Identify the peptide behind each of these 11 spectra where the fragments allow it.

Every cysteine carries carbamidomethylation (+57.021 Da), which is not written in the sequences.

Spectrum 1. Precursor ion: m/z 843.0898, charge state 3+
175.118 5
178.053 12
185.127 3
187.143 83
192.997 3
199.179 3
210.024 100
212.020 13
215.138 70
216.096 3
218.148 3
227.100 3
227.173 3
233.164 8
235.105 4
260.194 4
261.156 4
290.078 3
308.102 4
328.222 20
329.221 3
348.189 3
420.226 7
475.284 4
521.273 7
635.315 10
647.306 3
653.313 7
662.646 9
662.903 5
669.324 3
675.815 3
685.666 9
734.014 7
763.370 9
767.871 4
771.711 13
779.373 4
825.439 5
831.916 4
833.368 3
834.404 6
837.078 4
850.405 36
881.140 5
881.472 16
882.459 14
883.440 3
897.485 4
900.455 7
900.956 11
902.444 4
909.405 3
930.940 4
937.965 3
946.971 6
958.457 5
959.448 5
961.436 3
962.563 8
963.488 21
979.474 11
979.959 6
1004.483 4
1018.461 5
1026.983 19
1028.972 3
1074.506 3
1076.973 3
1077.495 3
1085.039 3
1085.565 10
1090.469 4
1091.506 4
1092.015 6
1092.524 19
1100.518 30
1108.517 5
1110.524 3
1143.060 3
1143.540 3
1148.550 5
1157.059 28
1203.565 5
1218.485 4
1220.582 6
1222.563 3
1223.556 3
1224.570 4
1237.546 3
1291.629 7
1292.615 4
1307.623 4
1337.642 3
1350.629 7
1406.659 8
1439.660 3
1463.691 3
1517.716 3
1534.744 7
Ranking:
#1 TIIFCETKKDAQELSQNTCIK (secure)
Calculated mass: 2526.2458 Da | Share of listed intensity explained: 58% | Species: Mus musculus | Precursor neutral mass: 2526.248 Da
Interpreted peaks: 187.143 = a2+, 199.179 = int(II-CO), 215.138 = b2+, 216.096 = int(SQ), 227.173 = int(II), 233.164 = int(IF-CO), 260.194 = y2+, 261.156 = int(IF), 290.078 = int(CE), 308.102 = int(FC), 328.222 = b3+, 329.221 = b3+ M+1, 420.226 = y3+, 475.284 = b4+, 521.273 = y4+, 635.315 = b5+, 734.014 = y18+++, 763.370 = y6+, 767.871 = y13++, 771.711 = y19+++, 831.916 = y14++, 833.368 = y7-NH3+, 837.078 = precursor-H2O+++, 850.405 = y7+, 882.459 = y15++, 937.965 = b16-H2O++, 946.971 = b16++, 963.488 = y8+, 1018.461 = y17-NH3++, 1026.983 = y17++, 1074.506 = y9-H2O+, 1091.506 = y18-H2O++, 1092.015 = y18-NH3++, 1092.524 = y9+, 1100.518 = y18++, 1148.550 = y19-NH3++, 1157.059 = y19++, 1203.565 = y10-NH3+, 1220.582 = y10+, 1291.629 = y11+, 1292.615 = y11+ M+1, 1406.659 = y12+, 1517.716 = y13-NH3+, 1534.744 = y13+

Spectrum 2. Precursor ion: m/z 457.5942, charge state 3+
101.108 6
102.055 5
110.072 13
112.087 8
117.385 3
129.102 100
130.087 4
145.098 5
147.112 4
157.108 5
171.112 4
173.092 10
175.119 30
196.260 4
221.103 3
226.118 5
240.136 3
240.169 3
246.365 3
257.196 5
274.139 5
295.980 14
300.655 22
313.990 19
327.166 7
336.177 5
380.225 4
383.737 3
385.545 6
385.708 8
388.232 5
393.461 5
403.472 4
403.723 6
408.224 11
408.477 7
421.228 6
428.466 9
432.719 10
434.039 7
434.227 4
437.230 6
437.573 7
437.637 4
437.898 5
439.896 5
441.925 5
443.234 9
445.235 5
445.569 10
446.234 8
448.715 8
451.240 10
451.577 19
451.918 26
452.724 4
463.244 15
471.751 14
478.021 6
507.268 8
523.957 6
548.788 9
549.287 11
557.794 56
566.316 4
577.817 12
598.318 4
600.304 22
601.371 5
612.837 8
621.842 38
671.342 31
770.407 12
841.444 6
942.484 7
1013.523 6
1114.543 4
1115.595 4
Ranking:
#1 KKTATAVAHCKR (secure)
Calculated mass: 1369.7612 Da | Share of listed intensity explained: 63% | Species: Mus musculus | Precursor neutral mass: 1369.761 Da
Interpreted peaks: 101.108 = a1+, 110.072 = immonium H, 112.087 = immonium R-NH3, 129.102 = b2++, 145.098 = int(TA-CO), 157.108 = y1-H2O+, 171.112 = b3-NH3++, 173.092 = int(TA), 175.119 = y1+, 240.169 = b2-NH3+, 257.196 = b2+, 274.139 = int(TAT), 300.655 = y4++, 336.177 = y5++, 385.708 = y6++, 421.228 = y7++, 445.235 = y3-H2O+, 451.918 = precursor-NH3+++, 463.244 = y3+, 471.751 = y8++, 507.268 = y9++, 548.788 = y10-H2O++, 549.287 = y10-NH3++, 557.794 = y10++, 600.304 = y4+, 601.371 = b6+, 612.837 = y11-H2O++, 621.842 = y11++, 671.342 = y5+, 770.407 = y6+, 841.444 = y7+, 942.484 = y8+, 1013.523 = y9+

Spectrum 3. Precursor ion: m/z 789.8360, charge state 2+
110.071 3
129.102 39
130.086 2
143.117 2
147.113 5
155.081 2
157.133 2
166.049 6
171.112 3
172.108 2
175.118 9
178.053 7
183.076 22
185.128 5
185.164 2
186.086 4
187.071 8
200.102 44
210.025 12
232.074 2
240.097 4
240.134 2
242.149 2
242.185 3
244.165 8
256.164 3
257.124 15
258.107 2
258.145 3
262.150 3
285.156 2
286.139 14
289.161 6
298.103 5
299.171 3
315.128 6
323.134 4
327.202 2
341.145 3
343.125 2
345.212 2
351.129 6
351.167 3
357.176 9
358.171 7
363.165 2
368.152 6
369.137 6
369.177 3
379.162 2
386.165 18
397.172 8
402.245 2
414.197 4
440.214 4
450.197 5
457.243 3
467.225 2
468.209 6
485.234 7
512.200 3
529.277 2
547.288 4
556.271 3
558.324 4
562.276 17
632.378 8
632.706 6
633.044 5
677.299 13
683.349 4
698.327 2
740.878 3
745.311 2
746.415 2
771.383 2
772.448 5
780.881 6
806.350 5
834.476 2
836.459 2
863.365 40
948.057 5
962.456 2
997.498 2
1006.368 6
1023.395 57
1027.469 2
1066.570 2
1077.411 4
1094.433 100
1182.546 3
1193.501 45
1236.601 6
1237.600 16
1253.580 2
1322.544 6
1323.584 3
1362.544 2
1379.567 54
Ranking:
#1 AQGEVACGEDCLNR (secure)
Calculated mass: 1577.6562 Da | Share of listed intensity explained: 68% | Species: Mus musculus | Precursor neutral mass: 1577.657 Da
Interpreted peaks: 143.117 = int(VA-CO), 171.112 = int(VA), 172.108 = a2+, 175.118 = y1+, 183.076 = b2-NH3+, 186.086 = int(QG), 187.071 = int(GE), 200.102 = b2+, 232.074 = int(AC), 240.097 = b3-NH3+, 257.124 = b3+, 286.139 = int(GEV), 289.161 = y2+, 315.128 = int(QGE), 357.176 = int(GEVA), 358.171 = a4+, 368.152 = b4-H2O+, 369.137 = b4-NH3+, 386.165 = b4+, 402.245 = y3+, 414.197 = int(QGEV), 457.243 = a5+, 467.225 = b5-H2O+, 468.209 = b5-NH3+, 485.234 = b5+, 512.200 = y8++, 556.271 = b6+, 562.276 = y4+, 677.299 = y5+, 745.311 = y13-H2O++, 806.350 = y6+, 863.365 = y7+, 1006.368 = y8-NH3+, 1023.395 = y8+, 1077.411 = y9-NH3+, 1094.433 = y9+, 1193.501 = y10+, 1322.544 = y11+, 1362.544 = y12-NH3+, 1379.567 = y12+

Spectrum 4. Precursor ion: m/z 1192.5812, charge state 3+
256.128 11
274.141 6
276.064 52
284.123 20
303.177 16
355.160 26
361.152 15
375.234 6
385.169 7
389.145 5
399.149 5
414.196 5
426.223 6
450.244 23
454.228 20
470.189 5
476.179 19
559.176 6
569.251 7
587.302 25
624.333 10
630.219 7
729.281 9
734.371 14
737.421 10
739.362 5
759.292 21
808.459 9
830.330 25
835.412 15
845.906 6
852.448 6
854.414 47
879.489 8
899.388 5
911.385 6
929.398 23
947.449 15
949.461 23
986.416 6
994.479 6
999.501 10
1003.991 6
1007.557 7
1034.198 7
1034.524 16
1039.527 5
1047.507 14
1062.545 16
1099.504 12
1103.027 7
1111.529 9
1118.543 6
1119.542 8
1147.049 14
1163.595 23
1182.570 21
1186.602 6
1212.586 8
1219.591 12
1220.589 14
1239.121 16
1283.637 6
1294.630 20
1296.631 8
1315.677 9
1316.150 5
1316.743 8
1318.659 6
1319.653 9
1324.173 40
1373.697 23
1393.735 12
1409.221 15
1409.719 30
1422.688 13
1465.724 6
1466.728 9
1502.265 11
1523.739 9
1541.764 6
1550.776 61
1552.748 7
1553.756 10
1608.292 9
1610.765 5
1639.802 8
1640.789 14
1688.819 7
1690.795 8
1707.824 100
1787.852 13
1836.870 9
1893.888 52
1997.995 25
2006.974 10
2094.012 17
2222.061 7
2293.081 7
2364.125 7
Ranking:
#1 SLCDPGEAVGLLAAQSIGEPSTQMTLNTFHFAGR (secure)
Calculated mass: 3574.7185 Da | Share of listed intensity explained: 75% | Species: Mus musculus | Precursor neutral mass: 3574.722 Da
Interpreted peaks: 276.064 = int(CD), 284.123 = int(PGE), 303.177 = y3+, 355.160 = int(PGEA), 361.152 = b3+, 389.145 = int(LCD), 399.149 = int(DPGE), 414.196 = int(PSTQ), 450.244 = y4+, 454.228 = int(PGEAV), 476.179 = b4+, 587.302 = y5+, 734.371 = y6+, 759.292 = b7+, 830.330 = b8+, 835.412 = y7+, 845.906 = y15-NH3++, 854.414 = y15++, 911.385 = b9-H2O+, 929.398 = b9+, 947.449 = y17++, 949.461 = y8+, 986.416 = b10+, 1003.991 = y18++, 1047.507 = y19++, 1062.545 = y9+, 1099.504 = b11+, 1103.027 = y20-NH3++, 1111.529 = y20++, 1147.049 = y21++, 1163.595 = y10+, 1182.570 = y22++, 1212.586 = b12+, 1239.121 = y23++, 1283.637 = b13+, 1294.630 = y11+, 1324.173 = y25++, 1373.697 = y26++, 1409.221 = y27++, 1409.719 = y27++ M+1, 1422.688 = y12+, 1502.265 = y29++, 1523.739 = y13+, 1541.764 = y30-H2O++, 1550.776 = y30++, 1552.748 = b16-NH3+, 1553.756 = b16-NH3+ M+1, 1608.292 = y31++, 1610.765 = y14+, 1690.795 = y15-NH3+, 1707.824 = y15+, 1836.870 = y16+, 1893.888 = y17+, 2006.974 = y18+, 2094.012 = y19+, 2222.061 = y20+, 2293.081 = y21+, 2364.125 = y22+

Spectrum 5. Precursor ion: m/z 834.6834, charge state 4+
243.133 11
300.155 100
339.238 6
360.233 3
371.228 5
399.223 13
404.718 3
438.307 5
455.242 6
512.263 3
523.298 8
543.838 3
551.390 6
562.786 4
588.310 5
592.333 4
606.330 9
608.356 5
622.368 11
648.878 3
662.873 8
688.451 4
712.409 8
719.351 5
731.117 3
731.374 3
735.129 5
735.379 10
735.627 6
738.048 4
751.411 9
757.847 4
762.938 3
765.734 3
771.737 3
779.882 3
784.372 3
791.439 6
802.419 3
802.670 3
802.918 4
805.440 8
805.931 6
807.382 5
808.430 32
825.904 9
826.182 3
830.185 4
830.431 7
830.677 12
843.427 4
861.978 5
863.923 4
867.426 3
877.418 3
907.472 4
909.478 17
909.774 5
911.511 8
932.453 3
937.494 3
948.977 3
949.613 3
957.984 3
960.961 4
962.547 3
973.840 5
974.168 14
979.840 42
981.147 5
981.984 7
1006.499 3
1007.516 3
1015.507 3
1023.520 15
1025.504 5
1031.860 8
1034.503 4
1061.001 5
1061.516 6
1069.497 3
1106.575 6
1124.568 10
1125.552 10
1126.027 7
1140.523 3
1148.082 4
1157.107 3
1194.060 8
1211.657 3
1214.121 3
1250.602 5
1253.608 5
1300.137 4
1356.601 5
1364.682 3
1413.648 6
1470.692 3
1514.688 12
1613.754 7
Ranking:
#1 (+42.01)-SIGVPIKVLHEAEGHIVTCETNTGEVYRGK (secure)
Calculated mass: 3334.6980 Da | Share of listed intensity explained: 72% | Species: Mus musculus | Precursor neutral mass: 3334.704 Da
Interpreted peaks: 243.133 = b2+, 300.155 = b3+, 339.238 = int(PIK), 360.233 = y3+, 371.228 = a4+, 399.223 = b4+, 404.718 = y7++, 438.307 = int(VPIK), 455.242 = y8++, 512.263 = y9++, 523.298 = y4+, 543.838 = b10++, 551.390 = int(PIKVL), 562.786 = y10++, 608.356 = b11++, 622.368 = y5+, 688.451 = int(PIKVLH), 738.048 = b20+++, 751.411 = y6+, 757.847 = y13++, 771.737 = b21+++, 802.419 = y29++++, 802.670 = y29++++ M+1, 802.918 = y29++++ M+2, 805.440 = b15++, 805.931 = b15++ M+1, 807.382 = y14++, 808.430 = y7+, 830.185 = precursor-H2O++++, 830.431 = precursor-NH3++++, 830.677 = precursor-NH3++++ M+1, 843.427 = b23+++, 861.978 = b16++, 863.923 = y15++, 909.478 = y8+, 911.511 = b17++, 932.453 = y16++, 949.613 = b9+, 960.961 = y17++, 979.840 = y26+++, 1006.499 = y9-NH3+, 1007.516 = y9-NH3+ M+1, 1023.520 = y9+, 1031.860 = y28+++, 1061.001 = y19++, 1061.516 = y19++ M+1, 1106.575 = b20++, 1124.568 = y10+, 1125.552 = y10+ M+1, 1148.082 = b21-H2O++, 1157.107 = b21++, 1194.060 = y21++, 1214.121 = b22++, 1250.602 = y22++, 1253.608 = y11+, 1300.137 = y23++, 1413.648 = y12+, 1514.688 = y13+, 1613.754 = y14+

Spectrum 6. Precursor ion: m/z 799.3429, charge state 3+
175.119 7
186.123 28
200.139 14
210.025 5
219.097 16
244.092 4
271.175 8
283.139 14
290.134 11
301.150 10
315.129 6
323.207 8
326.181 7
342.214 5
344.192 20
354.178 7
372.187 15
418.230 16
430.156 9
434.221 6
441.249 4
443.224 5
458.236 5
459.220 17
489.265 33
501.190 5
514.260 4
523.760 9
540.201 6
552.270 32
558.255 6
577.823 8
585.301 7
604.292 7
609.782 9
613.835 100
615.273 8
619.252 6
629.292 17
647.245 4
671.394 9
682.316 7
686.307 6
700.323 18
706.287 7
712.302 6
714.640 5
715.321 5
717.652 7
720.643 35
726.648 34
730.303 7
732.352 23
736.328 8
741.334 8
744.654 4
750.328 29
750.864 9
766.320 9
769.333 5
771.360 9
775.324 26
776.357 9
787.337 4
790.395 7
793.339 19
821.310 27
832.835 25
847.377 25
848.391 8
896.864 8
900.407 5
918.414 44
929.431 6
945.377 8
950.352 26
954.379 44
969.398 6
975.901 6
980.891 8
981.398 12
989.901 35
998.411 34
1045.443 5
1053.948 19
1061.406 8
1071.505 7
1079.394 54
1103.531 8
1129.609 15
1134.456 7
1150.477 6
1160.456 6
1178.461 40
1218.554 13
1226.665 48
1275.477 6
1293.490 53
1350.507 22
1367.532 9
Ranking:
#1 KGTGDCSDEEVDGKADGADAKAAE (secure)
Calculated mass: 2395.0081 Da | Share of listed intensity explained: 60% | Species: Mus musculus | Precursor neutral mass: 2395.007 Da
Interpreted peaks: 186.123 = b2+, 200.139 = int(KA), 219.097 = y2+, 244.092 = int(ADG), 271.175 = int(AKA), 290.134 = y3+, 301.150 = int(DGK), 315.129 = int(ADGA), 326.181 = b4-H2O+, 342.214 = int(AKAA), 344.192 = b4+, 372.187 = int(DGKA), 418.230 = y4+, 459.220 = b5+, 489.265 = y5+, 523.760 = y11++, 540.201 = b10++, 552.270 = y12++, 604.292 = y6+, 609.782 = y13++, 619.252 = b6+, 647.245 = b12++, 706.287 = b7+, 715.321 = y8-NH3+, 732.352 = y8+, 766.320 = b15-H2O++, 775.324 = b15++, 793.339 = precursor-H2O+++, 821.310 = b8+, 832.835 = b16++, 847.377 = y9+, 848.391 = y9+ M+1, 896.864 = b18++, 900.407 = y10-H2O+, 918.414 = y10+, 945.377 = b19-H2O++, 950.352 = b9+, 954.379 = b19++, 969.398 = y19++, 980.891 = b20-H2O++, 981.398 = b20-H2O++ M+1, 989.901 = b20++, 1045.443 = b21-NH3++, 1053.948 = b21++, 1079.394 = b10+, 1103.531 = y12+, 1134.456 = y23++, 1150.477 = a11+, 1160.456 = b11-H2O+, 1178.461 = b11+, 1218.554 = y13+, 1275.477 = b12-H2O+, 1293.490 = b12+, 1350.507 = b13+

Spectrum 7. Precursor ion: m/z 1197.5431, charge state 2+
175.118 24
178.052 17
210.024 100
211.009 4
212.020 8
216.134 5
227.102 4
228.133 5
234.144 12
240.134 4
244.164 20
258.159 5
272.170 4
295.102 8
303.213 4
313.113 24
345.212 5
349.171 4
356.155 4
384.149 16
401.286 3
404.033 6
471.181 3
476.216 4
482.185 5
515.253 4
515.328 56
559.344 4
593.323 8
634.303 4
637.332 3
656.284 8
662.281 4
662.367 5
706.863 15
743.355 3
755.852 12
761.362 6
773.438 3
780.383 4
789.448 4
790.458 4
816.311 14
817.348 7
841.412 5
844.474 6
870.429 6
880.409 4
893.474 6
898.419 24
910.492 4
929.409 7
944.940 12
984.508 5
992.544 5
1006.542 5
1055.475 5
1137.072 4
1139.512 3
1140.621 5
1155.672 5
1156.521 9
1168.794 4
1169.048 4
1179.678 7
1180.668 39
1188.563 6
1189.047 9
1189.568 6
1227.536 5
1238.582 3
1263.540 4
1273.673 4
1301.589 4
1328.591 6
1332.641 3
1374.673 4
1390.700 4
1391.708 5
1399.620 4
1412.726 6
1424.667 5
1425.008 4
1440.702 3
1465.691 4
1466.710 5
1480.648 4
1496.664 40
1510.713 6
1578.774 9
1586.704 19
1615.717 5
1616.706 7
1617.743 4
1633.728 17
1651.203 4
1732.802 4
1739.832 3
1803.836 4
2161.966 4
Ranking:
#1 WVSSMAVHPAGDNIICGSYDSK (secure)
Calculated mass: 2393.0780 Da | Share of listed intensity explained: 30% | Species: Mus musculus | Precursor neutral mass: 2393.072 Da
Interpreted peaks: 216.134 = y2-H2O+, 234.144 = y2+, 258.159 = a2+, 349.171 = y3+, 634.303 = a6+, 656.284 = y6+, 662.281 = b6+, 743.355 = b7-H2O+, 761.362 = b7+, 816.311 = y7+, 817.348 = y15++, 870.429 = a8+, 880.409 = b8-H2O+, 898.419 = b8+, 929.409 = y8+, 1139.512 = y10-NH3+, 1156.521 = y10+, 1188.563 = precursor-H2O++, 1189.047 = precursor-NH3++, 1189.568 = precursor-NH3++ M+1, 1238.582 = b12+, 1328.591 = y12+, 1399.620 = y13+, 1465.691 = b14+, 1466.710 = b14+ M+1, 1496.664 = y14+, 1578.774 = b15+, 1615.717 = y15-H2O+, 1616.706 = y15-NH3+, 1633.728 = y15+, 1732.802 = y16+, 1803.836 = y17+

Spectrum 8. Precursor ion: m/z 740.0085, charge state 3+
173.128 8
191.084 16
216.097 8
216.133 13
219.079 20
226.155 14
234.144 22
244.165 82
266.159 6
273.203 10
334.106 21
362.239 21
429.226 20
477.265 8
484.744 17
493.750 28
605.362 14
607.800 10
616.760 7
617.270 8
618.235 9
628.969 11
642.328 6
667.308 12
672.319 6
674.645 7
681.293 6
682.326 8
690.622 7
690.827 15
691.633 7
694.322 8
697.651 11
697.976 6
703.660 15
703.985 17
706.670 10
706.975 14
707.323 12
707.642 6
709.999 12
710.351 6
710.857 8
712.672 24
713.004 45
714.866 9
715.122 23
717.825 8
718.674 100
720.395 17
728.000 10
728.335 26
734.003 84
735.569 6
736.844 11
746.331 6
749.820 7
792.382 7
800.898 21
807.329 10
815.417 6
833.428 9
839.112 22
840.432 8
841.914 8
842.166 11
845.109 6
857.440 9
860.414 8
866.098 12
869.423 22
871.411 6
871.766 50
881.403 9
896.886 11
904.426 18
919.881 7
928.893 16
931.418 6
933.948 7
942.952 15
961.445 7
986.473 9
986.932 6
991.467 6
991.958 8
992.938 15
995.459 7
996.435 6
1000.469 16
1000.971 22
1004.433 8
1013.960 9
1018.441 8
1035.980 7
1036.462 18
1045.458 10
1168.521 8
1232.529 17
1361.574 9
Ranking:
#1 M(+15.99)ADFHKEELDEHDKDKSK (secure)
Calculated mass: 2217.0008 Da | Share of listed intensity explained: 56% | Species: Mus musculus | Precursor neutral mass: 2217.004 Da
Interpreted peaks: 191.084 = a2+, 216.133 = y2-H2O+, 219.079 = b2+, 234.144 = y2+, 266.159 = int(HK), 334.106 = b3+, 362.239 = y3+, 429.226 = y7++, 477.265 = y4+, 484.744 = y8-H2O++, 493.750 = y8++, 605.362 = y5+, 607.800 = y10++, 616.760 = b10++, 617.270 = b10++ M+1, 618.235 = b5+, 628.969 = y15+++, 667.308 = y16+++, 672.319 = y11++, 681.293 = b11++, 682.326 = b6-CH4SO+, 718.674 = precursor-CH4SO+++, 720.395 = y6+, 728.335 = b6-H2O+, 734.003 = precursor-H2O+++, 736.844 = y12++, 746.331 = b6+, 749.820 = b12++, 792.382 = y13-NH3++, 800.898 = y13++, 807.329 = b13++, 840.432 = y7-NH3+, 857.440 = y7+, 860.414 = y14-H2O++, 869.423 = y14++, 919.881 = b15-H2O++, 928.893 = b15++, 933.948 = y15-H2O++, 942.952 = y15++, 986.473 = y8+, 991.467 = y16-H2O++, 991.958 = y16-NH3++, 992.938 = b16++, 1000.469 = y16++, 1000.971 = y16++ M+1, 1004.433 = b8+, 1035.980 = y17++, 1036.462 = b17++, 1168.521 = b10-CH4SO+, 1232.529 = b10+, 1361.574 = b11+

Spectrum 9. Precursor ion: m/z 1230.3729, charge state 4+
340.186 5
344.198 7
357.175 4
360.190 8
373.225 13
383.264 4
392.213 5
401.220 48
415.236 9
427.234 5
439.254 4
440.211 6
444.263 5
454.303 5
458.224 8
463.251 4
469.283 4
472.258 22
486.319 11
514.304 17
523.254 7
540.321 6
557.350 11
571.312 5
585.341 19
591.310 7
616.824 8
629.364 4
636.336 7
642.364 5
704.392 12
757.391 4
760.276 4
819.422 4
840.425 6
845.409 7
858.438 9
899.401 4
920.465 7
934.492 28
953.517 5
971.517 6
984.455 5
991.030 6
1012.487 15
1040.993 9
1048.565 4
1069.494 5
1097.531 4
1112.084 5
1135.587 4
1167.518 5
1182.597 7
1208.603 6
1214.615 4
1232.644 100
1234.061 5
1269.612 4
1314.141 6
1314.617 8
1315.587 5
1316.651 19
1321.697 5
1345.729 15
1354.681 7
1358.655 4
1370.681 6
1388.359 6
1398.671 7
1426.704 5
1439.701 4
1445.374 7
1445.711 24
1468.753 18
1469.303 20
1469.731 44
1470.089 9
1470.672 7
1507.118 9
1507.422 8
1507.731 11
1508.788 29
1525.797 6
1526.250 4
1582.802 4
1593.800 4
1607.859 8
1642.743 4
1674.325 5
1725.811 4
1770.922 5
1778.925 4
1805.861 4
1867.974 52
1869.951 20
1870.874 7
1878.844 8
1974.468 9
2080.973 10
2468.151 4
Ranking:
#1 GIMVLAGDTLPIEVYCHLPVLCEDQNLPYVYIPSKTDLGAATGSK (secure)
Calculated mass: 4917.4643 Da | Share of listed intensity explained: 60% | Species: Mus musculus | Precursor neutral mass: 4917.462 Da
Interpreted peaks: 340.186 = int(PIE), 344.198 = int(IMV), 357.175 = int(LAGD), 360.190 = int(PYV), 373.225 = a4+, 392.213 = y4+, 401.220 = b4+, 415.236 = int(MVLA), 439.254 = int(PIEV), 463.251 = y5+, 514.304 = b5+, 523.254 = int(PYVY), 557.350 = a6+, 585.341 = b6+, 591.310 = y7+, 616.824 = y13++, 636.336 = int(PYVYI), 642.364 = b7+, 704.392 = y8+, 757.391 = b8+, 819.422 = y9+, 840.425 = b9-H2O+, 858.438 = b9+, 920.465 = y10+, 934.492 = y18++, 953.517 = b10-H2O+, 971.517 = b10+, 991.030 = y19++, 1048.565 = y11+, 1112.084 = y21++, 1135.587 = y12+, 1232.644 = y13+, 1314.141 = y24++, 1316.651 = y35+++, 1345.729 = y14+, 1370.681 = y25++, 1445.374 = y39+++, 1445.711 = y39+++ M+1, 1468.753 = y27++, 1508.788 = y15+, 1526.250 = b27++, 1593.800 = y29++, 1607.859 = y16+, 1770.922 = y17+, 1867.974 = y18+, 1974.468 = y35++

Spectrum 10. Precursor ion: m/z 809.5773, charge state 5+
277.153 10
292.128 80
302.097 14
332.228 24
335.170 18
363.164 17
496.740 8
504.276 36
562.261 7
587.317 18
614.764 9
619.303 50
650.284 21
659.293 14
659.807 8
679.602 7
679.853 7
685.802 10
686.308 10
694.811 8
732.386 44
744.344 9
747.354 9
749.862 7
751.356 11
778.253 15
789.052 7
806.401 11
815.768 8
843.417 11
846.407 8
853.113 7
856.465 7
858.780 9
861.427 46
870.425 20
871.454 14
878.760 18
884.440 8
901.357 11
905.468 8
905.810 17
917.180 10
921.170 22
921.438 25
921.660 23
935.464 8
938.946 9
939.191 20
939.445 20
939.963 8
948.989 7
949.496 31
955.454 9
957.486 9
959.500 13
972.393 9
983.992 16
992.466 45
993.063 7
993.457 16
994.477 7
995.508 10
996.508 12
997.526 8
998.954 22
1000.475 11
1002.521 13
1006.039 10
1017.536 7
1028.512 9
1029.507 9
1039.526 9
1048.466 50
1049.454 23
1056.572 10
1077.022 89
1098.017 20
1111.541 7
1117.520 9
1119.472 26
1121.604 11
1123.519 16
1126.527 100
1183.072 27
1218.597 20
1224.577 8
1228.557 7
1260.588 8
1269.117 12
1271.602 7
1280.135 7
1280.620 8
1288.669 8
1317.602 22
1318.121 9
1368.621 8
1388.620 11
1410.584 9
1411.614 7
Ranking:
#1 AGYAGEDCPKVDFPTAIGVVLERDDGSTMMEIDGDKGK (secure)
Calculated mass: 4042.8598 Da | Share of listed intensity explained: 49% | Species: Mus musculus | Precursor neutral mass: 4042.850 Da
Interpreted peaks: 292.128 = b3+, 302.097 = int(GED), 332.228 = y3+, 335.170 = a4+, 363.164 = b4+, 496.740 = y9++, 504.276 = y5+, 562.261 = y10++, 587.317 = int(PKVDF), 619.303 = y6+, 732.386 = y7+, 751.356 = y21+++, 789.052 = y22+++, 843.417 = y8-H2O+, 846.407 = y24+++, 861.427 = y8+, 878.760 = y25+++, 992.466 = y9+, 993.457 = y9+ M+1, 994.477 = y9+ M+2, 998.954 = y18++, 1048.466 = y19++, 1049.454 = b10+, 1098.017 = y20++, 1117.520 = y21-H2O++, 1123.519 = y10+, 1126.527 = y21++, 1183.072 = y22++, 1218.597 = y23++, 1224.577 = y11+, 1260.588 = y24-NH3++, 1269.117 = y24++, 1368.621 = y13+, 1410.584 = b13+

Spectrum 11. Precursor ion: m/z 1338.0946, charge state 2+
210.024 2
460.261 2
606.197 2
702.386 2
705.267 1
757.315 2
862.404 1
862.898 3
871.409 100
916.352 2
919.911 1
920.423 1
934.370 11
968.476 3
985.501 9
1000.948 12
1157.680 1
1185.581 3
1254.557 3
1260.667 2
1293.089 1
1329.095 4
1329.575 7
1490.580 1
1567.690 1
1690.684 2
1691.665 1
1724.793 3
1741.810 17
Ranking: no confident match
Precursor neutral mass: 2674.175 Da

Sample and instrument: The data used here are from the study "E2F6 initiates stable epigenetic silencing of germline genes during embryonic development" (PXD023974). Source organism: Mus musculus. MS instrument: Q Exactive Plus.